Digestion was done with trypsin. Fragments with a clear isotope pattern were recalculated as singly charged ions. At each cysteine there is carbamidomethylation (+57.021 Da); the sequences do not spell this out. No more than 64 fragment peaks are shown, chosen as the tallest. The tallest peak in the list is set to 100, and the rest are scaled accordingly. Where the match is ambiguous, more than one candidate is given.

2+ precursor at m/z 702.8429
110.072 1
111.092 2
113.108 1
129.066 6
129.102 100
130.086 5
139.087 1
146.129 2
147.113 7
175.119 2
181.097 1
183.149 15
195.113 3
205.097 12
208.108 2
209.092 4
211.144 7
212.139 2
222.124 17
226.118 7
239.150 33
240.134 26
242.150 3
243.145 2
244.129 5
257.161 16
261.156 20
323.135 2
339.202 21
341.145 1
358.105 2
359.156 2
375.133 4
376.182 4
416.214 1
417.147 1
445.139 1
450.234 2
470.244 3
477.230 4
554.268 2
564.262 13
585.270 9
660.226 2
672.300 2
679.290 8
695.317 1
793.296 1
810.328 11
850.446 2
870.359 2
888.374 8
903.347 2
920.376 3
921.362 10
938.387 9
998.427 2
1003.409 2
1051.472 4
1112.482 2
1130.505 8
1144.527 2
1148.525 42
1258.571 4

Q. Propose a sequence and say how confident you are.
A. KQPIQMDSTDNK [very high, 99%]

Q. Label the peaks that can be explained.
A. 129.102 (y1-H2O) | 1148.525 (y10) | 239.150 (b2-H2O) | 240.134 (b2-NH3) | 339.202 (internal-QPI) | 261.156 (y2) | 257.161 (b2) | 183.149 (internal-PI-CO) | 564.262 (y5) | 810.328 (y7) | 921.362 (y8-NH3) | 938.387 (y8) | 585.270 (internal-PIQMD) | 1130.505 (y10-H2O) | 679.290 (y6) | 147.113 (y1) | 226.118 (internal-QP) | 211.144 (internal-PI) | 244.129 (y2-NH3) | 130.086 (y1-NH3) | 1051.472 (y9) | 1258.571 (b11) | 376.182 (y3) | 375.133 (internal-QMD) | 477.230 (y4) | 920.376 (y8-H2O) | 242.150 (internal-IQ) | 470.244 (internal-PIQM) | 672.300 (internal-PIQMDS) | 1144.527 (b10) | 243.145 (y2-H2O) | 359.156 (y3-NH3) | 793.296 (y7-NH3)

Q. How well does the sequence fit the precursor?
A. m/z (calc) = 702.8430; error = -0.2 ppm.

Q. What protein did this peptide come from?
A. Uncharacterized protein C7orf50 homolog (LOC118272769, A0A9R0EMP3, Spodoptera frugiperda), residues 76 to 87; the same sequence is also encoded elsewhere (other genes: 1).

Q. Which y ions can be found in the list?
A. y1, y2, y3, y4, y5, y6, y7, y8, y9 and y10.